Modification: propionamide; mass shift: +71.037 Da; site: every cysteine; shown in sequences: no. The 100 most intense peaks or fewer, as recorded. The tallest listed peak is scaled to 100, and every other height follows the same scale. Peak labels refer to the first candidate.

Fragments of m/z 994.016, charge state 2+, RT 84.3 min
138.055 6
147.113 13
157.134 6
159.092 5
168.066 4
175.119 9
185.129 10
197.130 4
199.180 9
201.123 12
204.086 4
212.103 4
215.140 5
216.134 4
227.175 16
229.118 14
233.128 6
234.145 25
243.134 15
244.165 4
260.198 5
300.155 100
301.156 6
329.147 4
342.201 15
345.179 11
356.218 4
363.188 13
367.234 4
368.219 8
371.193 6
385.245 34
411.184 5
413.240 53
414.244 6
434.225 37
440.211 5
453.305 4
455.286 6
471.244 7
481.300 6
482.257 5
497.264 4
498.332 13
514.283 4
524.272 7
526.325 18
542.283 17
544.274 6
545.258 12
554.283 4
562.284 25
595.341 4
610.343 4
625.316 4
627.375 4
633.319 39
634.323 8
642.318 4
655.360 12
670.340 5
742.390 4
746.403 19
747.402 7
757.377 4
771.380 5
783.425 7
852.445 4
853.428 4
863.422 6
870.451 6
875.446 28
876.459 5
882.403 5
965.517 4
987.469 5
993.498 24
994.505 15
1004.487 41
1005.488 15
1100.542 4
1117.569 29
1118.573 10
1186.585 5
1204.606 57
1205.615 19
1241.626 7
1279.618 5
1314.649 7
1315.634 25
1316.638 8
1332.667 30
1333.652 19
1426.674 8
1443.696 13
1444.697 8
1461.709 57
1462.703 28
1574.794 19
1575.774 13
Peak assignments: 147.113 y_1 +K; 234.145 y_2 +S; 363.188 y_3 +E; 434.225 y_4 +A; 562.284 y_5 +Q; 633.319 y_6 +A; 746.403 y_7 +L; 875.446 y_8 +E; 1004.487 y_9 +E; 1117.569 y_10 +L; 1204.606 y_11 +S; 1332.667 y_12 +Q; 1461.709 y_13 +E; 1574.794 y_14 +L; 185.129 b_2 +LA; 300.155 b_3 +D; 413.240 b_4 +L; 526.325 b_5 +L; 655.360 b_6 +E; 783.425 b_7 +Q; 870.451 b_8 +S; 1241.626 b_11 +LEE; 216.134 y_2-H2O; 345.179 y_3-H2O; 544.274 y_5-H2O; 545.258 y_5-NH3; 987.469 y_9-NH3; 1100.542 y_10-NH3; 1186.585 y_11-H2O; 1314.649 y_12-H2O; 1315.634 y_12-NH3; 1443.696 y_13-H2O; 852.445 b_8-H2O; 853.428 b_8-NH3; 157.134 a_2; 385.245 a_4; 498.332 a_5; 627.375 a_6; 199.180 int. LL-CO; 201.123 int. SL; 215.140 int. LE-CO; 227.175 int. LL; 229.118 int. DL; 243.134 int. LE; 329.147 int. QAE; 342.201 int. DLL; 356.218 int. LLE; 371.193 int. LEQ; 471.244 int. DLLE; 301.156 b_3+i; 414.244 b_4+i; 634.323 y_6+i; 747.402 y_7+i; 1005.488 y_9+i; 1118.573 y_10+i; 1205.615 y_11+i; 1316.638 y_12-NH3+i; 1444.697 y_13-H2O+i; 1462.703 y_13+i
Likeliest peptide: LADLLEQSLEELAQAESK
Probability: 0.99
PTMs: none | Elemental formula: C85H143N21O33 | Share of listed intensity explained: 79% | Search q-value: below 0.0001 | From protein: 2-aminomuconic semialdehyde dehydrogenase (ALDH8A1, Q0P5F9) | Species: Bos taurus | Measured neutral mass: 1986.017 Da

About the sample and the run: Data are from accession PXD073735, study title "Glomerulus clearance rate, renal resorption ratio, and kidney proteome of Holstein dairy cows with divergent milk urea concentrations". Species of origin: Bos taurus. The protein sample was treated with trypsin for digestion. Acquisition was done on Q Exactive HF.